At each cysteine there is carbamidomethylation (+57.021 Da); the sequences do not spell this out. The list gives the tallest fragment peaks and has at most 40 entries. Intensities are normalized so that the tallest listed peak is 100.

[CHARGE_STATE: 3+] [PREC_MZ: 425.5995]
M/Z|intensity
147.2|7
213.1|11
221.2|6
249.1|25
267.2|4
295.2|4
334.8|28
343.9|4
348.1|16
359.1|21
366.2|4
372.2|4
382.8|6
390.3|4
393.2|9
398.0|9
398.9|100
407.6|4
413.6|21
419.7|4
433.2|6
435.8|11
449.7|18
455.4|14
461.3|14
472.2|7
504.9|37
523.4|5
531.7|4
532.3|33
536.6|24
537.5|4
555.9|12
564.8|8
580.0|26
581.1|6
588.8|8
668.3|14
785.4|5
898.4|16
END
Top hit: EHVIKPVIPDK
Probability correct: 99%
Calculated monoisotopic mass: 1273.7394 Da; Precursor error: +29.2 ppm; Explained intensity: 63%; Bonds covered: 8 of 10; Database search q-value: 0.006; Order not shown by the fragments: P6-V7, P9-D10
Labelled peaks: 147.2 y1, 359.1 y3, 472.2 y4, 668.3 y6, 334.8 y6++, 398.9 y7++, 455.4 y8++, 504.9 y9++, 382.8 y10+++, 267.2 b2, 366.2 b3, 249.1 b2-H2O, 348.1 b3-H2O, 461.3 b4-H2O, 295.2 b5-H2O++, 343.9 b6-H2O++, 785.4 b7-H2O, 393.2 b7-H2O++, 449.7 b8-H2O++, 555.9 b10-H2O++, 419.7 p-H2O+++

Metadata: In terms of species, the sample is from Oryza sativa. Experimental condition: material: undifferentiated cultured cells; extract: tryptic digest; fraction: SCX fraction 5. Enzyme used for proteolysis: trypsin. Instrument = LTQ Orbitrap. Expect fragment mass errors of up to 0.5 m/z.